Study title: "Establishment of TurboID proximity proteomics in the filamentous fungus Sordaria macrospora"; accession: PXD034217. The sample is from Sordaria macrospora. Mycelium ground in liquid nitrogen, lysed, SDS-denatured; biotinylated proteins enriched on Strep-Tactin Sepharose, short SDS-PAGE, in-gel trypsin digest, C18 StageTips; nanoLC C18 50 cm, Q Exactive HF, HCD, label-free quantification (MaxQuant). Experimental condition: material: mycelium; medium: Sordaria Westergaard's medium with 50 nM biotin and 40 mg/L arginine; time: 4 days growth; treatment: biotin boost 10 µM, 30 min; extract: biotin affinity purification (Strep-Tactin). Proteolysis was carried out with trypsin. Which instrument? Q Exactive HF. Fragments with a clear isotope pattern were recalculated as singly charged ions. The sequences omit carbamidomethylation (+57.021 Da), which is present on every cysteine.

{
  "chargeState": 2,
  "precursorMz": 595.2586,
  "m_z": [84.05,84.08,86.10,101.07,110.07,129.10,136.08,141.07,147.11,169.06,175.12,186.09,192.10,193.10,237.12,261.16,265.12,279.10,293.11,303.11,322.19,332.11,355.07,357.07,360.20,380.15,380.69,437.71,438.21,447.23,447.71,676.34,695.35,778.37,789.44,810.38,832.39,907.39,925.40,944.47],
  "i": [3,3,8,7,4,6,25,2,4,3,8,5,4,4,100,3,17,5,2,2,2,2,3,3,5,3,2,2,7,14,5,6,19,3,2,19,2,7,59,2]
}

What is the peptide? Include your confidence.
TYDDTFSGQR, 0.99

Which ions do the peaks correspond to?
immonium Q-NH3 84.05
immonium Q 101.07
immonium Y 136.08
y1 175.12
internal-GQ 186.09
a2 237.12
b2 265.12
internal-YD 279.10
internal-DDT 332.11
y3 360.20
b3 380.15
y4 447.23
y6 695.35
y7 810.38
y8-H2O 907.39
y8 925.40